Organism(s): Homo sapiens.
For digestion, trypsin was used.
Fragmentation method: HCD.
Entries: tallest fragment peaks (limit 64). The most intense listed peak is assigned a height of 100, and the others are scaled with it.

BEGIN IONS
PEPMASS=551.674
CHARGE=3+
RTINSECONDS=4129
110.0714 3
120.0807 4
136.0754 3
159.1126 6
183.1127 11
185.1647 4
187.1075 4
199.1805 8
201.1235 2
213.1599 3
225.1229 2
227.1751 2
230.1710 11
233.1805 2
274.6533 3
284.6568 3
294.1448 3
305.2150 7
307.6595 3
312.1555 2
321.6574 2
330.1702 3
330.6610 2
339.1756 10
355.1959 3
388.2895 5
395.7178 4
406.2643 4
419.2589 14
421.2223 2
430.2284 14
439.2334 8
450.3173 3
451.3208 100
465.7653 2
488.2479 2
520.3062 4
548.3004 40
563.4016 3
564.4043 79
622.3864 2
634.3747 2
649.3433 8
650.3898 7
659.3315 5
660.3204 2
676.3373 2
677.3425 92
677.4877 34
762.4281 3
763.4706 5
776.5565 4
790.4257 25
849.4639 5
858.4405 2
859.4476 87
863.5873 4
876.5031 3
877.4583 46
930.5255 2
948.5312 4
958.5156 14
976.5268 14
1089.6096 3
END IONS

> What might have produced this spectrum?
[TMTpro]-NEELSVLLK[TMTpro]
Probability: 99%
Not ruled out: none close

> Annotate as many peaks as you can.
451.3208: y1
564.4043: y2
677.4877: y3
776.5565: y4
863.5873: y5
419.2589: b1
548.3004: b2
677.3425: b3
790.4257: b4
877.4583: b5
976.5268: b6
1089.6096: b7
659.3315: b3-H2O
660.3204: b3-NH3
859.4476: b5-H2O
958.5156: b6-H2O
520.3062: a2
649.3433: a3
762.4281: a4
849.4639: a5
948.5312: a6
159.1126: SV-CO internal
183.1127: LS-H2O internal
185.1647: VL-CO internal
187.1075: SV internal
199.1805: LL-CO internal
201.1235: LS internal
213.1599: VL internal
227.1751: LL internal
305.2150: cleaved tag

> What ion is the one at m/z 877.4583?
mz=877.4583; ion=b5; description=the first 5 residues (NEELS), charge 1+